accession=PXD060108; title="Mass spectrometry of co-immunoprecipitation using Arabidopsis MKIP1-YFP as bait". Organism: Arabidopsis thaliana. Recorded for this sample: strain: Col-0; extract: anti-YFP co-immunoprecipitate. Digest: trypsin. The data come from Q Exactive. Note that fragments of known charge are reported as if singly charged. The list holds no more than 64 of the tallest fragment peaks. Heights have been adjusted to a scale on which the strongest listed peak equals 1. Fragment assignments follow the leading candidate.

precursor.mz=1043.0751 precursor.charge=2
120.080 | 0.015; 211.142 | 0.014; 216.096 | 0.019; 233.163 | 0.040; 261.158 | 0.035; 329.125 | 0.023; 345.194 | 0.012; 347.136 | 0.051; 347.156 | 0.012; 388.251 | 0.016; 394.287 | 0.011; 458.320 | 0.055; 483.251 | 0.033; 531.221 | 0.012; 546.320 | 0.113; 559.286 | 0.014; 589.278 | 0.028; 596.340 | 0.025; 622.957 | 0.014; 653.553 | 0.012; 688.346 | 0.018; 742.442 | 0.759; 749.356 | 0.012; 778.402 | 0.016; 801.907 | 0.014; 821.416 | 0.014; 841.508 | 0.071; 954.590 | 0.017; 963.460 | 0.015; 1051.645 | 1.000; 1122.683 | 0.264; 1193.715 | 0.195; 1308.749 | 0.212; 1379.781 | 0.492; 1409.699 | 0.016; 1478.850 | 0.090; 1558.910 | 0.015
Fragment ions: y3 at 388.251; y5 at 546.320; y7 at 742.442; y8 at 841.508; y9 at 954.590; y10 at 1051.645; y11 at 1122.683; y12 at 1193.715; y13 at 1308.749; y14 at 1379.781; y15 at 1478.850; b2 at 261.158; b9 at 963.460; b5-H2O at 589.278; b6-H2O at 688.346; a2 at 233.163; int PI at 211.142; int NT at 216.096; int MNT-H2O at 329.125; int MNT at 347.136; int PVSAQ at 483.251; int PVSAQL at 596.340; F immonium at 120.080
Best match: FIMNTVADAAPIVPVSAQLK (confident, 99%)
PTMs: none; Calculated monoisotopic mass: 2084.1340 Da; Explained intensity: 94%; Measured neutral mass: 2084.136 Da; Order taken from the database: F1-I2, M3-T5, P14-V15, S16-A17, Q18-K20